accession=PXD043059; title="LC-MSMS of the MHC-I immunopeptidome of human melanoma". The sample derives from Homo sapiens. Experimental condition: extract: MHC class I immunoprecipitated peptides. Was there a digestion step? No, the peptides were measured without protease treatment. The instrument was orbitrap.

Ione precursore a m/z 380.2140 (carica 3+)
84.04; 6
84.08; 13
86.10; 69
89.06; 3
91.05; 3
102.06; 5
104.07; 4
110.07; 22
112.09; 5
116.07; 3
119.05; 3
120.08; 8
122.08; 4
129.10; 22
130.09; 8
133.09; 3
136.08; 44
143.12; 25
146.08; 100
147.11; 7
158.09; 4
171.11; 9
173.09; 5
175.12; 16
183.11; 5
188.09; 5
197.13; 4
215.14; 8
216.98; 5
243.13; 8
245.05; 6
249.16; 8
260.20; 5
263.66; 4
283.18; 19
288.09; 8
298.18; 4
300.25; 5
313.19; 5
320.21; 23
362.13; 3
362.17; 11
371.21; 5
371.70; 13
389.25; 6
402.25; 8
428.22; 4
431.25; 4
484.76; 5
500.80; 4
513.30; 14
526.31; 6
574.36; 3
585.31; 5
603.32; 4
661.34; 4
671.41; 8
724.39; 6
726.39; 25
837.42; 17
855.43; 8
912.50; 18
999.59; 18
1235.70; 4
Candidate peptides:
  AVIEAEHTLR (confident)
PTMs: none; Elemental formula: C49H83N15O16; Monoisotopic mass: 1137.6142 Da; Error: +5.2 ppm; Share of listed intensity explained: 33%; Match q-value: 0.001; Protein: ATP-dependent RNA helicase A (DHX9, Q08211); Location: 828-837; Observed mass: 1137.620 Da; Order not fixed by the main ion series: A1-V2, A5-E6, T8-L9
Ion assignments:
84.04	E-H2O immonium
86.10	L/I immonium
102.06	E immonium
110.07	H immonium
112.09	R-NH3 immonium
143.12	a2
158.09	y1-NH3
171.11	b2
175.12	y1
263.66	y4++
389.25	y3
428.22	y7++
484.76	y8++
526.31	y4
726.39	y6
837.42	y7-H2O
855.43	y7